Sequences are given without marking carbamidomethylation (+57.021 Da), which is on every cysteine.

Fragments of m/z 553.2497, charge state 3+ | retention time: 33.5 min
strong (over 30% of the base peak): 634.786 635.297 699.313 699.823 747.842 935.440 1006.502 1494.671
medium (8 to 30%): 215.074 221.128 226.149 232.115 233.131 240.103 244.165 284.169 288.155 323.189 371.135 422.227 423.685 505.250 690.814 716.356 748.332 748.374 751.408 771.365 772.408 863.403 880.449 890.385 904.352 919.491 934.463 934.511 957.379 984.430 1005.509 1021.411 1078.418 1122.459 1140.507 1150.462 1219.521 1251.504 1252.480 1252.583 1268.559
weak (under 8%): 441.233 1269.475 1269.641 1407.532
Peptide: YPEGSDEEREAFTK
Probability: 90%
Other contenders: none close
Mods: none
Formula: C71H104N18O28
Precursor mass error: +0.3 ppm
Bonds covered: 6 of 13
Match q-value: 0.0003
What each peak is: 233.131: a2 | 505.250: y8²⁺ | 634.786: y11²⁺ | 699.313: y12²⁺ | 747.842: y13²⁺ | 751.408: y6 | 880.449: y7 | 1268.559: y11 | 1494.671: y13

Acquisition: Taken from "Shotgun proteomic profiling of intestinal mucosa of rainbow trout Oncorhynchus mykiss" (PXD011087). The biological material was derived from Oncorhynchus mykiss. Sample details: material: posterior intestinal mucosa; treatment: mock exposure (sterile tryptic soya broth); time: 3 days post exposure; extract: FASP tryptic digest. Digest: trypsin. The spectra were recorded on TripleTOF 5600.